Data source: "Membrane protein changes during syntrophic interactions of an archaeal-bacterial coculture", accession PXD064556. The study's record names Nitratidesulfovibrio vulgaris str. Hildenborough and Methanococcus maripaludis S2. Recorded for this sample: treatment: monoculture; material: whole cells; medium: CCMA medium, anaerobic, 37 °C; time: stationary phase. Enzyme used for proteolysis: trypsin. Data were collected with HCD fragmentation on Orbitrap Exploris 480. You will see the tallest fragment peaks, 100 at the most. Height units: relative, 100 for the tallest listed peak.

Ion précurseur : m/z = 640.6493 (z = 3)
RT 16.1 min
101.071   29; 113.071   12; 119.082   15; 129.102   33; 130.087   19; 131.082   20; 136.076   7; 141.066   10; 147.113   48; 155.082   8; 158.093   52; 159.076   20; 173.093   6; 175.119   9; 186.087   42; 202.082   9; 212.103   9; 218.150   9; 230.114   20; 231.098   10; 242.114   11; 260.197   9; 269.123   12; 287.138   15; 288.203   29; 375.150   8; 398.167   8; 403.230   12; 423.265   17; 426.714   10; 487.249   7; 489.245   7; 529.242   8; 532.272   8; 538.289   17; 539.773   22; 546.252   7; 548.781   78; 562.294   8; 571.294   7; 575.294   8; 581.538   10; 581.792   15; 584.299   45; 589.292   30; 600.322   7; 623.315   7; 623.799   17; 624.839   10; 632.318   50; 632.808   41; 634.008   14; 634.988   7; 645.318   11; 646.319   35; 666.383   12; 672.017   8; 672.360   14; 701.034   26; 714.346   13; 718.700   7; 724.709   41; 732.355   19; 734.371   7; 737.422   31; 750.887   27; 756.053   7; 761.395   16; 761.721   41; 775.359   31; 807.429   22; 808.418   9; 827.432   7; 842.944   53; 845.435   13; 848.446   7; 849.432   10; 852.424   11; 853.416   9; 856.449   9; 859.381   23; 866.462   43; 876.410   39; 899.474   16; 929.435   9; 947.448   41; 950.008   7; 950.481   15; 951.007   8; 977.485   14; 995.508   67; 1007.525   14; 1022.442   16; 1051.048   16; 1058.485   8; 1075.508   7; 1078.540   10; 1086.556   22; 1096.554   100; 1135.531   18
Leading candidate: SNSKEVSLQATENEDIR [0.99]
PTMs: none
Chemical formula: C77H130N24O33
Calculated mass: 1918.9232 Da
Precursor mass error: +1.5 ppm
Matched intensity: 22%
From protein: Hydroxylamine reductase (hcp, Q6LZA9)
Residues: 126-142
Precursor neutral mass: 1918.926 Da
Order taken from the database: S1-N2, S3-E5
Marked peaks: 175.119: y1; 288.203: y2; 403.230: y3; 532.272: y4; 646.319: y5; 775.359: y6; 876.410: y7; 947.448: y8; 1075.508: y9; 202.082: b2; 546.252: b5; 645.318: b6; 732.355: b7; 845.435: b8; 487.249: b9^2; 158.093: y1-NH3; 859.381: y7-NH3; 929.435: y8-H2O; 1058.485: y9-NH3; 529.242: y9-H2O^2; 714.346: b7-H2O; 827.432: b8-H2O; 101.071: Q immonium
Looks chimeric with: NATEEAKDYLK, 2+, precursor 641.32. Ions: 147.113: y1; 186.087: b2; 260.197: y2; 287.138: b3; 538.289: y4; 666.383: y5; 737.422: y6; 866.462: y7; 995.508: y8; 1022.442: b9; 1096.554: y9; 1135.531: b10